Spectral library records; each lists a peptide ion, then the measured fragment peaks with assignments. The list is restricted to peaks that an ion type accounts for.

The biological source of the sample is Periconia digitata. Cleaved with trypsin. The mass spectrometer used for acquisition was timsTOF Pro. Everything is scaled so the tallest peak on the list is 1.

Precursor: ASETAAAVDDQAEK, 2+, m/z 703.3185
* m/z 371.15 I 0.07 <b4-H2O>
* m/z 442.20 I 0.13 <b5-H2O>
* m/z 460.20 I 0.07 <b5>
* m/z 513.23 I 0.04 <b6-H2O>
* m/z 531.23 I 0.24 <b6>
* m/z 584.26 I 0.15 <b7-H2O>
* m/z 602.27 I 0.15 <b7>
* m/z 683.33 I 0.10 <b8-H2O>
* m/z 701.34 I 0.10 <b8>
* m/z 705.30 I 0.54 <y6>
* m/z 804.37 I 0.62 <y7>
* m/z 816.37 I 0.04 <b9>
* m/z 875.41 I 0.93 <y8>
* m/z 946.44 I 0.94 <y9>
* m/z 1017.48 I 0.46 <y10>
* m/z 1101.51 I 0.05 <y11-NH3>
* m/z 1118.52 I 0.31 <y11>
* m/z 1247.58 I 0.08 <y12>
* m/z 1405.63 I 1.00 <precursor>
Match confidence: very high, 99%

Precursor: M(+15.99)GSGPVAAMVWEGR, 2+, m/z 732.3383
* m/z 292.09 I 0.11 <b3>
* m/z 331.10 I 0.13 <b4-H2O>
* m/z 349.11 I 0.08 <b4>
* m/z 545.24 I 0.07 <b6>
* m/z 547.25 I 0.29 <y4>
* m/z 616.27 I 0.17 <b7>
* m/z 646.33 I 0.09 <y5>
* m/z 777.37 I 0.54 <y6>
* m/z 800.34 I 0.12 <b9-H2O>
* m/z 848.40 I 0.59 <y7>
* m/z 917.42 I 0.15 <b10>
* m/z 919.44 I 1.00 <y8>
* m/z 1115.56 I 0.13 <y10>
* m/z 1172.59 I 0.25 <y11>
* m/z 1259.63 I 0.19 <y12>
Match confidence: very high, 99%